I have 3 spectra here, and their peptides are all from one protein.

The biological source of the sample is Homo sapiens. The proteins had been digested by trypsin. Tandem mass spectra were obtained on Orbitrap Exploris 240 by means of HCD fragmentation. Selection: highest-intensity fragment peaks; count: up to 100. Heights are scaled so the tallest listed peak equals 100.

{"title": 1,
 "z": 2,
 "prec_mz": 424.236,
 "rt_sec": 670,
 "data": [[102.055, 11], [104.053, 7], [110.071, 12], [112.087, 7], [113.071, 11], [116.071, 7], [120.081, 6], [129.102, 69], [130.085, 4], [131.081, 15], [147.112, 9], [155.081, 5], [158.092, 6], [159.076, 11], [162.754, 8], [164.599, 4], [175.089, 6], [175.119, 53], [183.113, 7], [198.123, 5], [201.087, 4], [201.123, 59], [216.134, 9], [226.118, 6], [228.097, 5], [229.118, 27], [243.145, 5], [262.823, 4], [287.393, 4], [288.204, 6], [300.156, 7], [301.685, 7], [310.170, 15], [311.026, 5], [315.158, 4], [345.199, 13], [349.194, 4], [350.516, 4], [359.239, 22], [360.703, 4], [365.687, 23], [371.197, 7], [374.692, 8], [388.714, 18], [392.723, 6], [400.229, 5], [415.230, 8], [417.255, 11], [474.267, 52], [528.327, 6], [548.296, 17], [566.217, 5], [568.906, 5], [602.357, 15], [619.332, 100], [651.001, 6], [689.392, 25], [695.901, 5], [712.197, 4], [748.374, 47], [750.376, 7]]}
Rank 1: ASSKDAIR
ID confidence: 0.99
Peak labels: 175.119: y1+, 474.267: y4+, 689.392: y6+, 359.239: y3+, 388.714: y7++, 602.357: y5+, 131.081: a2+, 345.199: y6++, 159.076: b2+, 415.230: p-H2O++, 301.685: y5++, 300.156: internal DAI, 112.087: imm. R-NH3, 158.092: y1-NH3+, 288.204: y2+, 228.097: b3-H2O+

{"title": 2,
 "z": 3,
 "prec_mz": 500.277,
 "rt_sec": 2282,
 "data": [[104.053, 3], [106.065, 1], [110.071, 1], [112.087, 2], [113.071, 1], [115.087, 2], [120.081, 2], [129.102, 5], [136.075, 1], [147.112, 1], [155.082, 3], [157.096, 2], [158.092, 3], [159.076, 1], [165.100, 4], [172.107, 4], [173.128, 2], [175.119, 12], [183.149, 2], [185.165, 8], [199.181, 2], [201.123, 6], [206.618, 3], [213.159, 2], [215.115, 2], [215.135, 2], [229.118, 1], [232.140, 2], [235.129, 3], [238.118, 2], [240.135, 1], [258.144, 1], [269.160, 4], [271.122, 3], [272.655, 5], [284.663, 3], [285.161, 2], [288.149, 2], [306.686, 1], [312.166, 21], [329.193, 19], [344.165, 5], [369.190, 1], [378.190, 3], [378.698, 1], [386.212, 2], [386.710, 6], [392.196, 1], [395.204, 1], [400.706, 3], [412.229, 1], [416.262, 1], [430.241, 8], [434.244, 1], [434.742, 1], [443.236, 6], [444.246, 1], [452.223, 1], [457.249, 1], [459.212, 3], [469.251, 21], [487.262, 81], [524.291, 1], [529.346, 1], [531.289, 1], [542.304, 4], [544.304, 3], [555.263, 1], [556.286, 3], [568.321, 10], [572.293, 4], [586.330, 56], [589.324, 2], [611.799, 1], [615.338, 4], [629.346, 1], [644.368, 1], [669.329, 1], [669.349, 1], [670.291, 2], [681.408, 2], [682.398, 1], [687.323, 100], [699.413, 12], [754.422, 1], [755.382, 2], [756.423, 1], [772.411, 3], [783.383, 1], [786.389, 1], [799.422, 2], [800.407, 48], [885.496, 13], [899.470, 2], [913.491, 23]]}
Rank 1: MRNGIDILVGTPGR
ID confidence: 0.99
Peak labels: 687.323: b6+, 487.262: y5+, 586.330: y6+, 800.407: b7+, 913.491: b8+, 312.166: y3-NH3+, 469.251: y5-H2O+, 329.193: y3+, 885.496: a8+, 699.413: y7+, 175.119: y1+, 568.321: y6-H2O+, 430.241: y4+, 185.165: internal LV-CO, 201.123: internal ID-CO, 344.165: b6++, 129.102: internal VG-CO, 572.293: b5+, 165.100: y3++, 284.663: y6-H2O++, 206.618: y4-H2O++, 158.092: y1-NH3+, 235.129: y5-H2O++, 544.304: a5+, 400.706: b7++, 271.122: b2-NH3+, 104.053: imm. M, 459.212: b4+, 155.082: internal PG, 772.411: a7+, 213.159: internal LV, 670.291: b6-NH3+, 215.115: y2-NH3+, 681.408: y7-H2O+, 112.087: imm. R-NH3, 232.140: y2+, 288.149: b2+, 157.096: internal VG, 412.229: y4-H2O+, 229.118: internal ID, 783.383: b7-NH3+, 258.144: internal VGT, 457.249: b8++, 240.135: internal VGT-H2O, 159.076: internal GT, 392.196: b7-NH3++

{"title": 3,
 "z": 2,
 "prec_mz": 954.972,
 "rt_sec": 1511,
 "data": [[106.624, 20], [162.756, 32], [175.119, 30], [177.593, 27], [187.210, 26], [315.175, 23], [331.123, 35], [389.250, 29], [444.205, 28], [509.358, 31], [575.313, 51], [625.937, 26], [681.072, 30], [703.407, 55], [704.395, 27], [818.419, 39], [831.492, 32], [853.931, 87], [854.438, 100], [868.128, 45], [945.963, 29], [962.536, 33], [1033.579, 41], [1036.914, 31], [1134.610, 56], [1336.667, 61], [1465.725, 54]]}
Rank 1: SDAGLESDTAMKKGETLR
ID confidence: 0.99
Peak labels: 854.438: y16++ iso1, 853.931: y16++, 1336.667: y12+, 1134.610: y10+, 703.407: y6+, 1465.725: y13+, 575.313: y5+, 1033.579: y9+, 818.419: y15++, 331.123: b4+, 962.536: y8+, 831.492: y7+, 175.119: y1+, 389.250: y3+, 945.963: p-H2O++, 444.205: b5+

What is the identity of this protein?
Nucleolar RNA helicase 2 (DDX21, Q9NR30).

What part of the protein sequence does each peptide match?
SDAGLESDTAMKKGETLR (7-24), MRNGIDILVGTPGR (305-318), ASSKDAIR (574-581).

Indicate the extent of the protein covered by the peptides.
A total of 40 of 783 residues (5%).